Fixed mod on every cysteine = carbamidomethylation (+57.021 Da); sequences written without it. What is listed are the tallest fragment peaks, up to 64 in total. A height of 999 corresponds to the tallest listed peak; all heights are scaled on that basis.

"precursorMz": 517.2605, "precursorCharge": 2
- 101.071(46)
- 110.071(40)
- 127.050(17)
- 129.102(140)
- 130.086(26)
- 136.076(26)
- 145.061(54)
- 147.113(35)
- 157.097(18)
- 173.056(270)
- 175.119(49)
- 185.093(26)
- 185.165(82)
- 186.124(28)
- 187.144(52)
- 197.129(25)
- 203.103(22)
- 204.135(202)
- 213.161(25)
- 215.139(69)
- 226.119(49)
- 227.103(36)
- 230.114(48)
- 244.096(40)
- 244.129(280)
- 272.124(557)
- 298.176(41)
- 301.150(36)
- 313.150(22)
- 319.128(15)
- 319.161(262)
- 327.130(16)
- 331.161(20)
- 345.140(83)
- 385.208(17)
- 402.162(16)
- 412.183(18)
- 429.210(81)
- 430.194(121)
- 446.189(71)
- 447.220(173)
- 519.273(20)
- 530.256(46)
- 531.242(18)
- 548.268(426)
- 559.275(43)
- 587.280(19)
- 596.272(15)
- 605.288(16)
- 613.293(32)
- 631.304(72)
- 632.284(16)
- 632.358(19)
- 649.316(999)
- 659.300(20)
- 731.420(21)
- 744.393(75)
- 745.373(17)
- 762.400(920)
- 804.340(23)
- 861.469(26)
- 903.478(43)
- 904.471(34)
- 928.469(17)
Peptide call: DGVITTQDGK (near certain, 99%)
Modifications: none
Elemental formula: C42H72N12O18
Matched intensity: 89%
Bonds covered: 8 of 9
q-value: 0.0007
Neutral mass: 1032.506 Da
Order taken from the database: D1-G2
Explained peaks:
- 101.071(46) [imm(Q)]
- 110.071(40) [unknown]
- 127.050(17) [unknown]
- 129.102(140) [y1-H2O]
- 130.086(26) [y1-NH3]
- 136.076(26) [unknown]
- 145.061(54) [a2]
- 147.113(35) [y1]
- 157.097(18) [int(GV)]
- 173.056(270) [b2]
- 175.119(49) [unknown]
- 185.093(26) [int(TT-H2O)]
- 185.165(82) [int(VI-CO)]
- 186.124(28) [y2-H2O]
- 187.144(52) [int(IT-CO)]
- 197.129(25) [int(IT-H2O)]
- 203.103(22) [int(TT)]
- 204.135(202) [y2]
- 213.161(25) [int(VI)]
- 215.139(69) [int(IT)]
- 226.119(49) [unknown]
- 227.103(36) [unknown]
- 230.114(48) [int(TQ)]
- 244.096(40) [unknown]
- 244.129(280) [a3]
- 272.124(557) [b3]
- 298.176(41) [unknown]
- 301.150(36) [y3-H2O]
- 313.150(22) [int(TTQ-H2O)]
- 319.128(15) [unknown]
- 319.161(262) [y3]
- 327.130(16) [int(TQD-H2O)]
- 331.161(20) [int(TTQ)]
- 345.140(83) [int(TQD)]
- 385.208(17) [b4]
- 402.162(16) [int(TQDG)]
- 412.183(18) [unknown]
- 429.210(81) [y4-H2O]
- 430.194(121) [y4-NH3]
- 446.189(71) [int(TTQD)]
- 447.220(173) [y4]
- 519.273(20) [unknown]
- 530.256(46) [y5-H2O]
- 531.242(18) [y5-NH3]
- 548.268(426) [y5]
- 559.275(43) [unknown]
- 587.280(19) [unknown]
- 596.272(15) [unknown]
- 605.288(16) [unknown]
- 613.293(32) [unknown]
- 631.304(72) [y6-H2O]
- 632.284(16) [y6-NH3]
- 632.358(19) [unknown]
- 649.316(999) [y6]
- 659.300(20) [unknown]
- 731.420(21) [unknown]
- 744.393(75) [y7-H2O]
- 745.373(17) [y7-NH3]
- 762.400(920) [y7]
- 804.340(23) [unknown]
- 861.469(26) [y8]
- 903.478(43) [unknown]
- 904.471(34) [unknown]
- 928.469(17) [unknown]

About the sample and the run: Proteins were subjected to digestion with trypsin. Spectra were acquired by HCD fragmentation; the instrument was LTQ Orbitrap Elite.